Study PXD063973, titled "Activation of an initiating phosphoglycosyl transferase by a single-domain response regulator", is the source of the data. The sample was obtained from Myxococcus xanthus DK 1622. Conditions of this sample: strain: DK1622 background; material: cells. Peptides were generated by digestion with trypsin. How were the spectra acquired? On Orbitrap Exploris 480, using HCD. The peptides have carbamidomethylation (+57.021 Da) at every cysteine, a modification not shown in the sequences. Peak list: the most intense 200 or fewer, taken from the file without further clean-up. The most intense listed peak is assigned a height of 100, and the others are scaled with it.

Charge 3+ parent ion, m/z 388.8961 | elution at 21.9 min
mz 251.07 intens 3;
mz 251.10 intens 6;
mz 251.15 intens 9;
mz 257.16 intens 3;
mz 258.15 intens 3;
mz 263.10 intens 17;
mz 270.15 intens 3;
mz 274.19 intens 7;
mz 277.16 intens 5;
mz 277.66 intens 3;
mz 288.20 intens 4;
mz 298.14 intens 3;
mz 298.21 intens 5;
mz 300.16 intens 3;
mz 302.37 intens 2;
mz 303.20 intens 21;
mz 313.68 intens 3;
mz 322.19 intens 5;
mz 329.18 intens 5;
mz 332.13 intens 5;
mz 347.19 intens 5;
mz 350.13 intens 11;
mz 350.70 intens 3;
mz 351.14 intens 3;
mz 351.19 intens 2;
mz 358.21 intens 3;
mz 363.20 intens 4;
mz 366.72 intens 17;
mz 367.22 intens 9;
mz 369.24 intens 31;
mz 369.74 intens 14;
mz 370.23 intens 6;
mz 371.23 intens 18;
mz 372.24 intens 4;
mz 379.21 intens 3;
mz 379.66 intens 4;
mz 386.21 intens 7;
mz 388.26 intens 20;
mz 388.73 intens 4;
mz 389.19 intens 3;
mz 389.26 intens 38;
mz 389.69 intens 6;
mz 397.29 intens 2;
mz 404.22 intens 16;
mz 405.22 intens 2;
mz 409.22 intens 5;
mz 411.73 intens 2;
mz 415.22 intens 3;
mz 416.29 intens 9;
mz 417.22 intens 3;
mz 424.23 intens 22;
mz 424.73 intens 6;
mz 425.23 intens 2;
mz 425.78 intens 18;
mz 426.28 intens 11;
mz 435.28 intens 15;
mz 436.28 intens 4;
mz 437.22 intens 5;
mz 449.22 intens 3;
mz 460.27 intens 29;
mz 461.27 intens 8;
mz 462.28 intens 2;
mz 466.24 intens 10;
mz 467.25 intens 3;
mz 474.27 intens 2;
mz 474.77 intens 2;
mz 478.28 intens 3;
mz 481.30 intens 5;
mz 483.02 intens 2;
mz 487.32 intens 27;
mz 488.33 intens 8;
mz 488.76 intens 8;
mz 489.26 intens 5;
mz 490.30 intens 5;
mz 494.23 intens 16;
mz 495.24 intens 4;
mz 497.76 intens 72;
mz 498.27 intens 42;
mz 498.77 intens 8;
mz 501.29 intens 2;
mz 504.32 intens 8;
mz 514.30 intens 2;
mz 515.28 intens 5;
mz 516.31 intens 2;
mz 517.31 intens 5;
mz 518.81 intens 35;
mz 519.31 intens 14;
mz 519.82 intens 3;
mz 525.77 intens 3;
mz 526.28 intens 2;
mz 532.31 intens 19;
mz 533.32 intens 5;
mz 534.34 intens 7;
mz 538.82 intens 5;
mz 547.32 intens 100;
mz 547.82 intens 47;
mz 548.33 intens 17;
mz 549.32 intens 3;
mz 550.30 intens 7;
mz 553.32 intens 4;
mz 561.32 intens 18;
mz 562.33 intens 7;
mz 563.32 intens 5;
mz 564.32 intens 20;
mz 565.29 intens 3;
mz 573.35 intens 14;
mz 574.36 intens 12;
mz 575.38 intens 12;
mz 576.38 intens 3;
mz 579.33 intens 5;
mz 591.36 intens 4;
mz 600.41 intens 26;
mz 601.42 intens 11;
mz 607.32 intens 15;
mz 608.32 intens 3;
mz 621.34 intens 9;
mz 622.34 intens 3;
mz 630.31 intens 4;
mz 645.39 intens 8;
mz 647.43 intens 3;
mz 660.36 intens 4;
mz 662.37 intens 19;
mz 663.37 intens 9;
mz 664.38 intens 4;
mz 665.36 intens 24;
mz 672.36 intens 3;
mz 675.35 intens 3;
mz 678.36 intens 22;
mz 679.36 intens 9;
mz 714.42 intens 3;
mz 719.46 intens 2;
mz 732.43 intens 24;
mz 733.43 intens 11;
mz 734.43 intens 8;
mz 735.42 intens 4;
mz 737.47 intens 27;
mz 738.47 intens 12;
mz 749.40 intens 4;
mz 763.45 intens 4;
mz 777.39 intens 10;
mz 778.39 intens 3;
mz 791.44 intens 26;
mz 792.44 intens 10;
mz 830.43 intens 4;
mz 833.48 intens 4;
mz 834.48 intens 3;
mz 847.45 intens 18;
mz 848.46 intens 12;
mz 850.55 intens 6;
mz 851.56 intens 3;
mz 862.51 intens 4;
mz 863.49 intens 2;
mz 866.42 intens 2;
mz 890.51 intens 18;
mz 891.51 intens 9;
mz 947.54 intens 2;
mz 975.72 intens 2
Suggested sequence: AGGELHIALVGK 0.99
Modifications: none
Elemental formula: C52H89N15O15
Error: +0.2 ppm
Source protein: Electron transfer flavoprotein subunit alpha (etfA, Q1CZW7)
Location: 34-45
Taxon: Myxococcus xanthus
Precursor neutral mass: 1163.666 Da
Order not shown by the fragments: V10-K12
Fragment assignments:
303.20  y3+
416.29  y4+
487.32  y5+
600.41  y6+
737.47  y7+
369.24  y7++
850.55  y8+
425.78  y8++
490.30  y9++
518.81  y10++
547.32  y11++
678.36  b7+
749.40  b8+
481.30  y9-H2O++
298.21  int. IAL
300.16  int. GEL
322.19  int. HIA
437.22  int. GELH
369.74  y7++ 13C
426.28  y8++ 13C
488.33  y5+ 13C
519.31  y10++ 13C
519.82  y10++ 13C2
547.82  y11++ 13C
548.33  y11++ 13C2
601.42  y6+ 13C
679.36  b7+ 13C
738.47  y7+ 13C
Likely co-fragmented peptide: GIFDSIKGEAK, charge 3, m/z 388.88; its peaks: y3+ 347.19, y4+ 404.22, y5+ 532.31, y6+ 645.39, y7+ 732.43